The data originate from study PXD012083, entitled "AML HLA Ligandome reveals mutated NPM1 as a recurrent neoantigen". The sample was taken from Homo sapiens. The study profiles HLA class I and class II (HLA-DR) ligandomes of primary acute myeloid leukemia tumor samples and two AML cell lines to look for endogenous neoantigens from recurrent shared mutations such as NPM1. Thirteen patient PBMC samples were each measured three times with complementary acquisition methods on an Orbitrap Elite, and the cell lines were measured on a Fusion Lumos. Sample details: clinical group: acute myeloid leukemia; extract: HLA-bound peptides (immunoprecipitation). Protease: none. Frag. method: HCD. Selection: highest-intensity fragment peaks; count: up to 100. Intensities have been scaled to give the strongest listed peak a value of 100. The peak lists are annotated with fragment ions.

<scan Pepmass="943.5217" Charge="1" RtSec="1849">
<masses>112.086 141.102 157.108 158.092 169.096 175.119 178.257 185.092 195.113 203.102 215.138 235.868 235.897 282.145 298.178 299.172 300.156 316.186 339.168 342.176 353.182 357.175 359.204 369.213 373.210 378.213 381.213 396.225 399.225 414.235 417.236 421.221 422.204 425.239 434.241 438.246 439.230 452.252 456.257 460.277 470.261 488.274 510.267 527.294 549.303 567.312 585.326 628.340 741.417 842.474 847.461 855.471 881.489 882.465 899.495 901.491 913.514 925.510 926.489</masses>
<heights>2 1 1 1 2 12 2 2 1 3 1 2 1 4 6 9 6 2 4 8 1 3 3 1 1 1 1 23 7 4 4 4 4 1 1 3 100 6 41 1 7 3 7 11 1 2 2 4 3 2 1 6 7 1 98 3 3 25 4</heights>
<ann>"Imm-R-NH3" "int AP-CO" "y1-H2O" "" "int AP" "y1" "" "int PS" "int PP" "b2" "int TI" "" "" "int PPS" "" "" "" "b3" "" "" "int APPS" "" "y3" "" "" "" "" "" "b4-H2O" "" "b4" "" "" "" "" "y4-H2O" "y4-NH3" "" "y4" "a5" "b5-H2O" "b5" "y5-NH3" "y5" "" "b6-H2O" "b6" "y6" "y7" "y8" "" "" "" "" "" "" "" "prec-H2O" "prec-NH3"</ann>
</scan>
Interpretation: TTITAPPSR
Conf.: 99%
Modifications: none; Precursor mass error: +1.0 ppm; From protein: Stearoyl-CoA desaturase (SCD, O00767); Position in protein: 18-26; Neutral mass: 942.514 Da; Order taken from the database: P7-S8